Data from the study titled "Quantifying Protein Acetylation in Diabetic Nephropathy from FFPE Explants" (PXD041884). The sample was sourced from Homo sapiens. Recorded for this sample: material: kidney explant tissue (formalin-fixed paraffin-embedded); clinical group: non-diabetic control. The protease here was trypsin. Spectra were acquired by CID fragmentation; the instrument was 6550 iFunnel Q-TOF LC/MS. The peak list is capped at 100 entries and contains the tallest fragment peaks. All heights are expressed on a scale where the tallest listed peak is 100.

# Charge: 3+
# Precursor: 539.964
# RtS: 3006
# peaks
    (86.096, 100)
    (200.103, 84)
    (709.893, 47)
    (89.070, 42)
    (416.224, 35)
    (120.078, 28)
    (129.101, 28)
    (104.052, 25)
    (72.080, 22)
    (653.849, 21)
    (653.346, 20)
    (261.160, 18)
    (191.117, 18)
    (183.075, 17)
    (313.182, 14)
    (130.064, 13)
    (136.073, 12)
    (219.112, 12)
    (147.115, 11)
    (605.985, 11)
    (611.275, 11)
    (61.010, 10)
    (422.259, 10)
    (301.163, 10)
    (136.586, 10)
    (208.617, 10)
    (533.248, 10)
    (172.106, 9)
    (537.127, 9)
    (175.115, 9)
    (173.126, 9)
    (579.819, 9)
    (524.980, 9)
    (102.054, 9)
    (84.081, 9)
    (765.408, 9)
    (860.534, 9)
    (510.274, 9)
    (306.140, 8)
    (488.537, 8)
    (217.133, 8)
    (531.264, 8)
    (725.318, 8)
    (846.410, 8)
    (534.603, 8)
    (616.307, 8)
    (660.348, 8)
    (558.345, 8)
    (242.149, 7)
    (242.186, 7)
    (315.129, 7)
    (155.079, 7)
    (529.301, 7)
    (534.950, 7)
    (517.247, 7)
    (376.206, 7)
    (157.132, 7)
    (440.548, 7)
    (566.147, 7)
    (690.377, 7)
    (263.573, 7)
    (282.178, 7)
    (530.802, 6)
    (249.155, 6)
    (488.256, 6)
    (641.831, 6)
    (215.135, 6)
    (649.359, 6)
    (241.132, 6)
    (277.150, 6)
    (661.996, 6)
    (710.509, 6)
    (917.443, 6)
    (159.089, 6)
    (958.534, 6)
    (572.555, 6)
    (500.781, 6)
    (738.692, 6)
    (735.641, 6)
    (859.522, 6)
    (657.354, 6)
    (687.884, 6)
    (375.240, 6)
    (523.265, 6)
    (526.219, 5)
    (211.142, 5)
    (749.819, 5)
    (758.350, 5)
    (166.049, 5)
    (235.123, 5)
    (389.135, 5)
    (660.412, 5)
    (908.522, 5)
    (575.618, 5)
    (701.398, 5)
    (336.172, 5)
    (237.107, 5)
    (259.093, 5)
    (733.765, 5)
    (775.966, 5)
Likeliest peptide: AQIFLKAADMLSGPR
Confidence in the match: 99%
Monoisotopic mass: 1616.8708 Da | Share of listed intensity explained: 46% | Bonds covered: 9 of 14 | Taxon: Homo sapiens | Precursor neutral mass: 1616.870 Da
Peak annotations:
- y4, 416.22
- y4++, 208.62
- y5, 529.30
- y6, 660.35
- y8, 846.41
- y9, 917.44
- y11++, 579.82
- y12++, 653.35
- y13++, 709.89
- b2, 200.10
- b3, 313.18
- b8++, 422.26
- b9, 958.53
- y7-NH3, 758.35
- y14-NH3++, 765.41
- b2-NH3, 183.08
- a2, 172.11
- internal GP, 155.08
- internal QI, 242.15
- internal LK, 242.19
- internal IF, 261.16
- K-NH3 immonium, 84.08
- L/I immonium, 86.10
- M immonium, 104.05
- F immonium, 120.08
- y12++ isotope, 653.85